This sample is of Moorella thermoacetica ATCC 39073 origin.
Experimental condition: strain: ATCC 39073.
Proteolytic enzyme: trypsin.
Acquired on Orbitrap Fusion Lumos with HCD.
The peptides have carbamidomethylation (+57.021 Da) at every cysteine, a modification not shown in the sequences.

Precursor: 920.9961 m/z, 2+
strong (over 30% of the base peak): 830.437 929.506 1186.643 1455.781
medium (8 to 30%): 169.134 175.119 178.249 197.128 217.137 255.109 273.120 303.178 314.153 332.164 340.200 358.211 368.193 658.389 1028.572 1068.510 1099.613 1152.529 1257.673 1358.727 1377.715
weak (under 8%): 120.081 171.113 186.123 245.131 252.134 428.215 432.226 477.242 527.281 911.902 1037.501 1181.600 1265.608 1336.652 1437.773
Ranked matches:
  GAGSLPTASAVVGDIIEGAR (99%)
Mods: none; Formula: C78H133N23O28; Theoretical neutral mass: 1839.9690 Da; Error: +4.7 ppm; Matched intensity: 66%; Observed mass: 1839.978 Da; Order taken from the database: G1-S4, G13-D14, I15-E17, G18-A19
Matched peaks: 1455.781 y15, 1186.643 y12, 929.506 y9, 830.437 y8, 1028.572 y10, 1257.673 y13, 658.389 y6, 1099.613 y11, 1358.727 y14, 255.109 b4-H2O, 175.119 y1, 303.178 y3, 273.120 b4, 368.193 b5-H2O, 527.281 int(PTASAV), 1437.773 y15-H2O, 428.215 int(PTASA), 171.113 int(AV)
Further peaks fit a co-eluting peptide: NVGSFAIDNFEAVGTSGR (2+, m/z 920.95): 477.242 y5, 1037.501 y10, 1152.529 y11, 1265.608 y12, 1336.652 y13